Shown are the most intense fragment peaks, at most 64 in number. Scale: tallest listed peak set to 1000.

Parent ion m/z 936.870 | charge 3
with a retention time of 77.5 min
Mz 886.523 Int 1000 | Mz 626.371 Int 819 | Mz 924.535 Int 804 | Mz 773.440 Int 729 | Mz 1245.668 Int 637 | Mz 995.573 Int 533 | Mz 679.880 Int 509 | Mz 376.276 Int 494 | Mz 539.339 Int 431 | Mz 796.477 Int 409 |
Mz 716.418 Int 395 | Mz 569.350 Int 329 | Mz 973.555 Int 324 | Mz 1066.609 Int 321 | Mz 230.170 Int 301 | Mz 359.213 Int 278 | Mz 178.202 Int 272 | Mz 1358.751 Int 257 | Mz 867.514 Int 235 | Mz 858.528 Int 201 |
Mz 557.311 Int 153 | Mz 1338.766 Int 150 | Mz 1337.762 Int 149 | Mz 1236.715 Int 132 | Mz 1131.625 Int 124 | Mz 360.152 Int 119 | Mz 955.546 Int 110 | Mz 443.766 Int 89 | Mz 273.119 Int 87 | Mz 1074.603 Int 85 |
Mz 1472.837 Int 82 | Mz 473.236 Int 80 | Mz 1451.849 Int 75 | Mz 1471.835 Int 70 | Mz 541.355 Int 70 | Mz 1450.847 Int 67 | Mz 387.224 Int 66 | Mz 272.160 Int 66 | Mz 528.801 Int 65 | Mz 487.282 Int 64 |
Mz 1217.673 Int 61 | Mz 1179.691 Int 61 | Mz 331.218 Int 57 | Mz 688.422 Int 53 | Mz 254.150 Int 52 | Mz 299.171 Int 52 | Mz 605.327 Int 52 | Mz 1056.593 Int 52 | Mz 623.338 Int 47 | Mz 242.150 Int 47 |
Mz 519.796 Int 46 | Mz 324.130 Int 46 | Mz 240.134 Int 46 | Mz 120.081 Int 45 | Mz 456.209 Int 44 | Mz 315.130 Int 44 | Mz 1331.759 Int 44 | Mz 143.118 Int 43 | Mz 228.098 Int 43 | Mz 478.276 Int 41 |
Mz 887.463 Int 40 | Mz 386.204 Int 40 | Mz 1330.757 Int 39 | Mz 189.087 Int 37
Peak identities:
immonium F	120.08
immonium K(ac)	143.12
internal-ST	189.09
intact tag	230.17
internal-AK[Acetyl]	242.15
internal-ITG-H2O	254.15
internal-ITG	272.16
internal-TGN	273.12
internal-GAK[Acetyl]	299.17
a1	331.22
b1	359.21
internal-STGN	360.15
y1	376.28
internal-TGNI	386.20
y2	539.34
a3	541.36
b3	569.35
y3	626.37
a4	688.42
b4	716.42
b5	773.44
y4	796.48
a6	858.53
y5	867.51
b6	886.52
y6	924.54
b7-H2O	955.55
b7	973.56
y7	995.57
b8-H2O	1056.59
y8	1066.61
b8	1074.60
b9	1131.63
y9	1179.69
a10	1217.67
y10	1236.72
b10	1245.67
a11	1330.76
a11+i	1331.76
y11	1337.76
y11+i	1338.77
b11	1358.75
y12	1450.85
y12+i	1451.85
b12	1471.84
b12+i	1472.84
Call: [TMT6plex]-EPLFGISTGNIITGLAAGAK[Acetyl]SYK[TMT6plex], 90%
Theoretical neutral mass: 2807.5839 Da
Explained intensity: 86%
Bonds covered: 21 of 22
Source protein: Carbamoyl-phosphate synthase [ammonia], mitochondrial (Cps1, Q8C196)
Species: Mus musculus
Neutral mass: 2807.588 Da
Order taken from the database: P2-L3

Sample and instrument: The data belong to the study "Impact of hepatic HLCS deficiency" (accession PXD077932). In terms of species, the sample is from Mus musculus. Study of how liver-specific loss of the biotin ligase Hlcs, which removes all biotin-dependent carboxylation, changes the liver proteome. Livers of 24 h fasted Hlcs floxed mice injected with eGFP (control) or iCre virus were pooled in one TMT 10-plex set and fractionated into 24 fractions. Sample details: run type: fraction series; material: liver; genotype: Hlcs floxed; time: 24 h fasted; tmt mix: eGFP-injected control and iCre-injected Hlcs liver knockout; fraction: 12. The protein sample was treated with trypsin for digestion. Fragmentation was carried out by HCD, with Orbitrap Fusion Lumos as the instrument.